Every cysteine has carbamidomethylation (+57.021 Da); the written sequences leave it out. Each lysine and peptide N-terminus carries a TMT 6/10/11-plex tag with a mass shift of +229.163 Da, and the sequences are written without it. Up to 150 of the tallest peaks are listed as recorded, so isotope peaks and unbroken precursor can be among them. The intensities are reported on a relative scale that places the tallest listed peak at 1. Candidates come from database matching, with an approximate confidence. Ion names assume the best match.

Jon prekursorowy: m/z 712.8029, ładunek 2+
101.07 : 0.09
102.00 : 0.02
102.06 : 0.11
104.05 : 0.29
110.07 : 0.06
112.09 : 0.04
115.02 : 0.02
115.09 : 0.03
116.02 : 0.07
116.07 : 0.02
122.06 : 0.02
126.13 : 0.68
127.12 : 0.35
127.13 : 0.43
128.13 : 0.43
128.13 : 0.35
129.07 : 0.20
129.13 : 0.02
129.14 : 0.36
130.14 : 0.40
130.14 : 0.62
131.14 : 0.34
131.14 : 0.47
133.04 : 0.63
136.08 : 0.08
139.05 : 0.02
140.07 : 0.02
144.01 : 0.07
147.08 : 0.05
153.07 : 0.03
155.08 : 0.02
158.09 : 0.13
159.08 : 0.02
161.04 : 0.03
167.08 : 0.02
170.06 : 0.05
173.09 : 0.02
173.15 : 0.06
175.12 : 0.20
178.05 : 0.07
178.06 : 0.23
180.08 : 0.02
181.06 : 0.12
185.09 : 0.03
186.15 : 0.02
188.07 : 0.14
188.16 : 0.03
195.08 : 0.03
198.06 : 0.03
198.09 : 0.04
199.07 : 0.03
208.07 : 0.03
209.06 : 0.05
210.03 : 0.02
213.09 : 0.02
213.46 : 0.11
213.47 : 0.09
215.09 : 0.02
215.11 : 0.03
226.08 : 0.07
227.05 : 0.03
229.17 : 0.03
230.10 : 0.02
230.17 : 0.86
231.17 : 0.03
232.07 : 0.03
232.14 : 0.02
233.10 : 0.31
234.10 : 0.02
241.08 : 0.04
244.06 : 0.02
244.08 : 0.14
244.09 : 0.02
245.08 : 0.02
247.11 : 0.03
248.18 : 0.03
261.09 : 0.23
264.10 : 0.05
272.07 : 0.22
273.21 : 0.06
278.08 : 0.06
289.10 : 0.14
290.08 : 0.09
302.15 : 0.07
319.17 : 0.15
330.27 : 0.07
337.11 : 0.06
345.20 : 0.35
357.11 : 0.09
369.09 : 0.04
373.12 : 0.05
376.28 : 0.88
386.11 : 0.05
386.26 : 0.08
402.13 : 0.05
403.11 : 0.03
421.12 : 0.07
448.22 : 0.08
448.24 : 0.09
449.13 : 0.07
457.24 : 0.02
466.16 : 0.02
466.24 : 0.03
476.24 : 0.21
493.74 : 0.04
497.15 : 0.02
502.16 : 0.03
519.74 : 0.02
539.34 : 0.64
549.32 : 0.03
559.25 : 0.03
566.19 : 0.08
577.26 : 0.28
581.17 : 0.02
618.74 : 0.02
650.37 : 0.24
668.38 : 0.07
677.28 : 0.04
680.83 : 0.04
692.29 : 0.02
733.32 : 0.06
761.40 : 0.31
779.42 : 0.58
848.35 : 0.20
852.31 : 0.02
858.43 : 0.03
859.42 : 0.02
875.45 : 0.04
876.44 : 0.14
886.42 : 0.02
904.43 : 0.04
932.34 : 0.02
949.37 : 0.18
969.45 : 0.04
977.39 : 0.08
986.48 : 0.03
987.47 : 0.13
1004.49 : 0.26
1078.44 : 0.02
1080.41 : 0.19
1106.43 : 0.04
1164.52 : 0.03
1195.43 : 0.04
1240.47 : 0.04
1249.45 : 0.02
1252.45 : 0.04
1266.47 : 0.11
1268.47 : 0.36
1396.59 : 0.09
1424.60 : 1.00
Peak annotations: 175.12 y1 +R, 232.14 y2 +G, 319.17 y3 +S, 448.22 y4 +E, 577.26 y5 +E, 692.29 y6 +D, 852.31 y7 +C, 949.37 y8 +P, 1080.41 y9 +M, 345.20 b1 +D, 476.24 b2 +M, 733.32 b4 +PC, 848.35 b5 +D, 977.39 b6 +E, 1106.43 b7 +E, 158.09 y1-NH3, 215.11 y2-NH3, 302.15 y3-NH3, 559.25 y5-H2O, 932.34 y8-NH3, 448.24 a2, 1078.44 a7, 1424.60 prec, 102.06 imm(E), 104.05 imm(M), 112.09 imm(R-NH3), 133.04 imm(C(cam)), 230.17 intact tag, 126.13 reporter ion, 127.12 reporter ion, 127.13 reporter ion, 128.13 reporter ion, 128.13 reporter ion, 129.13 reporter ion, 129.14 reporter ion, 130.14 reporter ion, 130.14 reporter ion, 131.14 reporter ion, 131.14 reporter ion, 231.17 intact tag iso1
Plausible peptides: {"DMPCDEESGR": "99%"}
Elemental formula: C52[13C]4H90N15[15N]O23S2; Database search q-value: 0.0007; Protein: Laminin subunit beta-3 (LAMB3, Q13751); Protein positions: 441-450; Organism: Homo sapiens

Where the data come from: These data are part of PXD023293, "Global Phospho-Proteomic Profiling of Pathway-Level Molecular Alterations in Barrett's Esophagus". The sample material stems from Homo sapiens. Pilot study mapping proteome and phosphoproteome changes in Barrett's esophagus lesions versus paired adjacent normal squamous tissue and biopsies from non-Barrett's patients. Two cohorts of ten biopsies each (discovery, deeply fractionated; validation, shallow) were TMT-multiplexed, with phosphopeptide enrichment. Experimental condition: material: esophageal biopsy; multiplexed: Barrett's esophagus, paired adjacent normal and non-Barrett's control biopsies. The proteins had been digested by trypsin. These spectra were measured on Q Exactive HF-X. The software merged each recognised isotope cluster into one peak at charge 1.